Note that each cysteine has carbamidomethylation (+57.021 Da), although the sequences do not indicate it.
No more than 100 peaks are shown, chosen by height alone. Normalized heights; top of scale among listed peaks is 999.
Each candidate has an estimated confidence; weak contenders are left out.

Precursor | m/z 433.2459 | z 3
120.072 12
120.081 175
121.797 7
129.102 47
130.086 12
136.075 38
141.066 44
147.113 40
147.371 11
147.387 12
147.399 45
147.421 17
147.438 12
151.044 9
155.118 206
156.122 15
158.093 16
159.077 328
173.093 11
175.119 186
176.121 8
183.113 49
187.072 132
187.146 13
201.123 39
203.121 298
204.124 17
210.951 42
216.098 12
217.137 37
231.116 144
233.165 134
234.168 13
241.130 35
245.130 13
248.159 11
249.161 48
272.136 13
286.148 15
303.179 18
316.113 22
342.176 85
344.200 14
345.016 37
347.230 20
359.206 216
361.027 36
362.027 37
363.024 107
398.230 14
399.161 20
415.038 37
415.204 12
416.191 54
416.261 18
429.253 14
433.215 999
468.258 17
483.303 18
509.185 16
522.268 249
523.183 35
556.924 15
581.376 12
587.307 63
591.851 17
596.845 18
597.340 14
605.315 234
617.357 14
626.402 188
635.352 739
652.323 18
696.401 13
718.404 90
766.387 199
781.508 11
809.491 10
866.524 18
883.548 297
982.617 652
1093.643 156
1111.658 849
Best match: DAEVTRPLLQR
Match probability: 99%
Other candidates: none in contention
Formula: C55H96N18O18; Matched intensity: 38%; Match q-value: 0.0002; Order not shown by the fragments: T5-R6, P7-L8
Identified fragments:
- 158.093: y1-NH3
- 159.077: a2
- 175.119: y1
- 176.121: y1+i
- 183.113: int VT-H2O
- 187.072: b2
- 201.123: int VT
- 286.148: y2-NH3
- 303.179: y2
- 316.113: b3
- 416.261: y3
- 483.303: y8-NH3²⁺
- 591.851: y10²⁺
- 626.402: y5
- 866.524: y7-NH3
- 883.548: y7
- 982.617: y8
- 1093.643: y9-H2O
- 1111.658: y9

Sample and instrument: The study covers Spodoptera frugiperda and Trichoplusia ni. Sample conditions: strain: High Five; material: cells; extract: tryptic peptides, high pH reversed-phase prefractionated; method: MaxQuant Andromeda peak list, HCD FTMS. Digestion protease: trypsin. Fragment m/z values are singly charged equivalents where a charge could be assigned, and as recorded otherwise.